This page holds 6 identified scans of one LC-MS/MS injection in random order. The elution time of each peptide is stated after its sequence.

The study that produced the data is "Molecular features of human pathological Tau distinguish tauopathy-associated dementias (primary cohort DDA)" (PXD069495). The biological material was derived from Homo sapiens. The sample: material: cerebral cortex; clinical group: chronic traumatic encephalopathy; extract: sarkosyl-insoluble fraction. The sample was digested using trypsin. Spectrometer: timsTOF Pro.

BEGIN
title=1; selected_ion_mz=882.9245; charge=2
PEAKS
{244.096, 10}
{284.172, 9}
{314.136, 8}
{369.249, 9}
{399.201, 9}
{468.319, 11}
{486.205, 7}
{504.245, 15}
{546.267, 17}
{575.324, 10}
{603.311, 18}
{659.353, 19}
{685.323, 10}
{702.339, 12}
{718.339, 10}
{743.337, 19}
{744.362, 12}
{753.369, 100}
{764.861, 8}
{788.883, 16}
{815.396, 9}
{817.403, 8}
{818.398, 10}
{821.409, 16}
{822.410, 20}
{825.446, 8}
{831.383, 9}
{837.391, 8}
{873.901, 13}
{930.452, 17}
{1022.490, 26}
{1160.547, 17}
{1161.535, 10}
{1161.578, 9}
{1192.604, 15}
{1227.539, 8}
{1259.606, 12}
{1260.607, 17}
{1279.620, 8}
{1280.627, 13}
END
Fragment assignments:
  284.172 y2
  399.201 y3
  546.267 y4
  659.353 y5
  822.410 y6
  1022.490 y8
  1192.604 y10
  1279.620 y11
  753.369 y13 2+
  788.883 y14 2+
  817.403 y15 2+
  486.205 b5
  743.337 b8
  744.362 y13-H2O 2+
  873.901 precursor-H2O 2+
  314.136 internal-PES
Sequence: MGAPESGLAEYLFDKH [0.99]
tR = 72.8 min

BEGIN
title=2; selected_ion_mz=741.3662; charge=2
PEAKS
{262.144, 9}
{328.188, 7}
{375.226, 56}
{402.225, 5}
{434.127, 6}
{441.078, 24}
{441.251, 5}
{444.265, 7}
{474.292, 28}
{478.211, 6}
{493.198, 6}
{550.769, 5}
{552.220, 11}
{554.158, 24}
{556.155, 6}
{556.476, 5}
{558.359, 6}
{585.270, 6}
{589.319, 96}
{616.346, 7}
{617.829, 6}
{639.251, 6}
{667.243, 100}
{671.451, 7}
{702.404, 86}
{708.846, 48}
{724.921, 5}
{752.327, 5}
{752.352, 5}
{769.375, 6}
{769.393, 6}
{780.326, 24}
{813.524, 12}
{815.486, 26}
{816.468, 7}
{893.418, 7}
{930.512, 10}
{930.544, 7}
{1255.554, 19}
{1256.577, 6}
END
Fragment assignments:
  375.226 y3
  474.292 y4
  589.319 y5
  702.404 y6
  815.486 y7
  930.512 y8
  1255.554 y10
  552.220 b4
  667.243 b5
  780.326 b6
  893.418 b7
  639.251 a5
  752.327 a6
  328.188 internal-LDV
  441.078 internal-C(+71.04)C(+47.98)D
  493.198 internal-C(+47.98)DIL
  554.158 internal-IC(+71.04)C(+47.98)D
Sequence: LIC(+71.04)C(+47.98)DILDVLDK [0.90]
tR = 98.0 min

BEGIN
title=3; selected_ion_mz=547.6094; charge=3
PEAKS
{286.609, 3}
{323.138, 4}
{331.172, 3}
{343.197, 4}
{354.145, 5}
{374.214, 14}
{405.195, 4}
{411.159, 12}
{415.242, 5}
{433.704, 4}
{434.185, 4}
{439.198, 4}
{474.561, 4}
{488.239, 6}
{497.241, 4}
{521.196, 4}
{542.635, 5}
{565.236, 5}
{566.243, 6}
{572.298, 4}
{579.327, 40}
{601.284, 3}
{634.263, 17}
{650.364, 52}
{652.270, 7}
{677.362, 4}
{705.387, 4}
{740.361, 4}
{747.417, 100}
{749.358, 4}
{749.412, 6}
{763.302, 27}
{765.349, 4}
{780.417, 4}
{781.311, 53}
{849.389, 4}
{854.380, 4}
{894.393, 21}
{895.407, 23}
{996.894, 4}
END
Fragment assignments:
  579.327 y5
  650.364 y6
  747.417 y7
  374.214 y7 2+
  354.145 b3
  411.159 b4
  565.236 b6
  652.270 b7
  781.311 b8
  894.393 b9
  634.263 b7-H2O
  763.302 b8-H2O
Sequence: SHEGPGSELPAGALYR [0.99]
tR = 41.5 min

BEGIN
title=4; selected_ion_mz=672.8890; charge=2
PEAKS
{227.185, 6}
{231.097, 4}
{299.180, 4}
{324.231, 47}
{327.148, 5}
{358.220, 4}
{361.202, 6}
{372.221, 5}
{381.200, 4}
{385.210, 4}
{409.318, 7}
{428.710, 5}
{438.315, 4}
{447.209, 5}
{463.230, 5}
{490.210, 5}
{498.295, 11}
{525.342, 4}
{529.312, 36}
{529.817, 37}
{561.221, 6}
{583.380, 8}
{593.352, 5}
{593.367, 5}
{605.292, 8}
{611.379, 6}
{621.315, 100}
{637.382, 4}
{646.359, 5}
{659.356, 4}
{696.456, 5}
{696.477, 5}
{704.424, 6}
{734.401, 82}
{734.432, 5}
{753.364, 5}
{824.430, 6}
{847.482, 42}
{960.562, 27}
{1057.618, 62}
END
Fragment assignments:
  361.202 y2
  621.315 y4
  734.401 y5
  847.482 y6
  960.562 y7
  1057.618 y8
  529.312 y8 2+
  385.210 b4
  498.295 b5
  611.379 b6
  593.367 b6-H2O
  583.380 a6
  324.231 internal-LPL
  529.817 y8 2+ iso1
Sequence: SSLPLLLPYWR [0.99]
tR = 94.2 min

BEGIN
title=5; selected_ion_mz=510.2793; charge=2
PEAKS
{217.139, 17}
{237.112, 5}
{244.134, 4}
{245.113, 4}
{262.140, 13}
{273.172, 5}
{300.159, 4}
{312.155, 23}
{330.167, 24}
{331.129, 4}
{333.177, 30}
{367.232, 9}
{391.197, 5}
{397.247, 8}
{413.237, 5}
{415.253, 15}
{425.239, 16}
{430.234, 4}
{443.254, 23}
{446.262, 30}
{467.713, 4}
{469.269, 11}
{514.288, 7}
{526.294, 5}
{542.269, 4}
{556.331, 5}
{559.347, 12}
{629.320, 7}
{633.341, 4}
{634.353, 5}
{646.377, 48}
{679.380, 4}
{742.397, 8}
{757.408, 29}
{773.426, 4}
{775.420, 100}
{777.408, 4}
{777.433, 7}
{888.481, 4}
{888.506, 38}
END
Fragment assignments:
  262.140 y2
  333.177 y3
  446.262 y4
  559.347 y5
  646.377 y6
  775.420 y7
  888.506 y8
  245.113 y2-NH3
  757.408 y7-H2O
  217.139 a2
  312.155 internal-LES-H2O
  330.167 internal-LES
  413.237 internal-LIAD
  443.254 internal-LESL
Sequence: MLESLIADK [0.99]
tR = 50.3 min

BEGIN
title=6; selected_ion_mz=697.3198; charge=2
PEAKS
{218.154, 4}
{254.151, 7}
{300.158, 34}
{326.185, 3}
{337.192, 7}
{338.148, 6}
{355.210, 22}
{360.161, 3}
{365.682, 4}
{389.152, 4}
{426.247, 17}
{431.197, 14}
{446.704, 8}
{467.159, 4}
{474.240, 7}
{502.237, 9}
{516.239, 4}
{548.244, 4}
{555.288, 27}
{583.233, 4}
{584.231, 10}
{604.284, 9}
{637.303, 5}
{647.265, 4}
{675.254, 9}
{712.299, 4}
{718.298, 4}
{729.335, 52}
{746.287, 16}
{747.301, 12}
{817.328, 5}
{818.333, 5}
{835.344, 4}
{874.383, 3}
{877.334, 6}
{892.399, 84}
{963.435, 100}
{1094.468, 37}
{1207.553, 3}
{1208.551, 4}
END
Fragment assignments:
  218.154 y2
  355.210 y3
  426.247 y4
  555.288 y5
  729.335 y6
  892.399 y7
  446.704 y7 2+
  963.435 y8
  1094.468 y9
  1207.553 y10
  604.284 y10 2+
  300.158 b3
  431.197 b4
  502.237 b5
  874.383 y7-H2O
  474.240 a5
  338.148 internal-EAH
  360.161 internal-DLM
  467.159 internal-YC(+71.04)E
  1208.551 y10 iso1
Sequence: ADLMAYC(+71.04)EAHAK [0.99]
tR = 38.0 min